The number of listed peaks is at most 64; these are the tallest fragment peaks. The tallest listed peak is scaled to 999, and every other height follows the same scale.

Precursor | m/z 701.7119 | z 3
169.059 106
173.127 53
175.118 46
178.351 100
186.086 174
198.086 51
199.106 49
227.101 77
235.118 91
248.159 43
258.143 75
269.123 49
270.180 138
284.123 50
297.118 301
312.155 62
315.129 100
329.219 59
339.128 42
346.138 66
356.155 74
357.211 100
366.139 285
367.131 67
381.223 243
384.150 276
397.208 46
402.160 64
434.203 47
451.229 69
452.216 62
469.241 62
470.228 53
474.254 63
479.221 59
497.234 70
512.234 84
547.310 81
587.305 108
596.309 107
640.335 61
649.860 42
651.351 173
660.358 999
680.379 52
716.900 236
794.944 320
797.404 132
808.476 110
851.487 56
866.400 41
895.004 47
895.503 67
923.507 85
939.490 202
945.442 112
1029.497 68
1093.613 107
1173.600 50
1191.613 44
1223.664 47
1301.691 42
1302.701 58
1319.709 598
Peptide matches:
* EGQSIGVIPEGIDKNGKPHK (prob. 99%)
Explained intensity: 68%
Cleavages seen: 10 of 19
Measured neutral mass: 2102.114 Da
Stretches of unproven order: E1-Q3, G6-V7, P9-E10, G11-I12, N15-K17, P18-K20
Ions assigned: b2-H2O at 169.059 | int(GQ) at 186.086 | int(PE-CO) at 199.106 | int(PE) at 227.101 | int(PH) at 235.118 | int(SIG) at 258.143 | int(IGV) at 270.180 | int(PEG) at 284.123 | b3-H2O at 297.118 | b3 at 315.129 | int(IDK) at 357.211 | y3 at 381.223 | b4-H2O at 384.150 | int(IPEG) at 397.208 | b4 at 402.160 | b5-H2O at 497.234 | int(PEGID) at 512.234 | y10 2+ at 547.310 | int(PEGIDK) at 640.335 | y12-H2O 2+ at 651.351 | y12 2+ at 660.358 | y6 at 680.379 | y13 2+ at 716.900 | y15 2+ at 794.944 | y7 at 808.476 | y16 2+ at 851.487 | y17 2+ at 895.004 | y17 2+ iso1 at 895.503 | y8 at 923.507 | y10 at 1093.613 | y12-H2O at 1301.691 | y12-H2O iso1 at 1302.701 | y12 at 1319.709

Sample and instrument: Taxonomy: Arabidopsis thaliana. Sample details: material: whole seedlings; time: 11 days old. The peptides come from proteins digested with trypsin. The fragmentation method was HCD, and the measurements were made on Orbitrap Fusion Lumos.